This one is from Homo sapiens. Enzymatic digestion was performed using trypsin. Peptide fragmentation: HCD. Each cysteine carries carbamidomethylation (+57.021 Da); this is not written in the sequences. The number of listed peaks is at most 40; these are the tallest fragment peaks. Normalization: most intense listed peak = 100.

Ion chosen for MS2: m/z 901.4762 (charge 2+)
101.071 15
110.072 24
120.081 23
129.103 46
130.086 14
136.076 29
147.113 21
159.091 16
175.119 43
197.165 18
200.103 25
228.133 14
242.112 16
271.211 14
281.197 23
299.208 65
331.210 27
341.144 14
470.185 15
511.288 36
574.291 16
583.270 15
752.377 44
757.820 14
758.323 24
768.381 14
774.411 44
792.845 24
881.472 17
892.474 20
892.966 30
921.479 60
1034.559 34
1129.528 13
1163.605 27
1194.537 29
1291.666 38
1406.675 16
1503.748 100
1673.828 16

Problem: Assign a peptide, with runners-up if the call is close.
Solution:
#1 KGLPDQELFSLNEGVR - high, 99%

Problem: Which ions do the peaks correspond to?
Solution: 1503.748 y(13), 299.208 b(3), 921.479 y(8), 752.377 y(13)++, 774.411 y(7), 175.119 y(1), 1291.666 y(11), 511.288 b(5), 1034.559 y(9), 892.966 precursor-NH3++, 331.210 y(3), 1163.605 y(10), 281.197 b(3)-H2O, 120.081 F immonium, 892.474 precursor-H2O++, 881.472 b(8), 574.291 y(5), 583.270 int PDQEL, 470.185 int PDQE, 101.071 Q immonium, 341.144 int PDQ, 228.133 int LN, 271.211 a(3)

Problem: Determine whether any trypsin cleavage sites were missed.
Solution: It contains 1, located after K1.